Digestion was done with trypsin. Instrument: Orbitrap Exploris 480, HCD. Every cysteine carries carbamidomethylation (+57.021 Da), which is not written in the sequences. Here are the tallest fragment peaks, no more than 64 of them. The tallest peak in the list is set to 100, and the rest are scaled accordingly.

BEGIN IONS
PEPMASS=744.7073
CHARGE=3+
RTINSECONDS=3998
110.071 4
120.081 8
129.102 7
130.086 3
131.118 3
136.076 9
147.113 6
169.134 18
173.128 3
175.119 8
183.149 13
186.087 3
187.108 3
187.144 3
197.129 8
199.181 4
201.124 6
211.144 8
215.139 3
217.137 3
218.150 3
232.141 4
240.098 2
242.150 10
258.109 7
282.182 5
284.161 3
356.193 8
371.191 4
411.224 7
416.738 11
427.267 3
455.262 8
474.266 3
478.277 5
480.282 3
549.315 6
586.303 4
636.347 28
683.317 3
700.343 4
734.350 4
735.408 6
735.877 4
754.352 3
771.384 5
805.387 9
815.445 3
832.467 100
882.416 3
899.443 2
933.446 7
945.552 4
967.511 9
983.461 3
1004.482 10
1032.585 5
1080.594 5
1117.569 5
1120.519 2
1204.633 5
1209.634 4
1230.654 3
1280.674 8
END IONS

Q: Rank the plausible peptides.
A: IQNVMNAQEGDSLPVSAFVGR
Est. probability: 0.99

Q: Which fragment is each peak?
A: 175.119 -> y1; 232.141 -> y2; 478.277 -> y4; 549.315 -> y5; 636.347 -> y6; 735.408 -> y7; 832.467 -> y8; 416.738 -> y8++; 945.552 -> y9; 1032.585 -> y10; 1204.633 -> y12; 242.150 -> b2; 356.193 -> b3; 455.262 -> b4; 586.303 -> b5; 700.343 -> b6; 771.384 -> b7; 899.443 -> b8; 815.445 -> y8-NH3; 683.317 -> b6-NH3; 754.352 -> b7-NH3; 882.416 -> b8-NH3; 427.267 -> a4; 169.134 -> internal-PV-CO; 173.128 -> internal-SL-CO; 183.149 -> internal-LP-CO; 186.087 -> internal-NA; 187.108 -> internal-VS; 197.129 -> internal-PV; 201.124 -> internal-SL; 211.144 -> internal-LP; 240.098 -> internal-QE-H2O; 258.109 -> internal-QE; 284.161 -> internal-PVS; 120.081 -> Imm-F

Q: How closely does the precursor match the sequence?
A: The theoretical m/z is 744.7074, which gives an error of -0.2 ppm.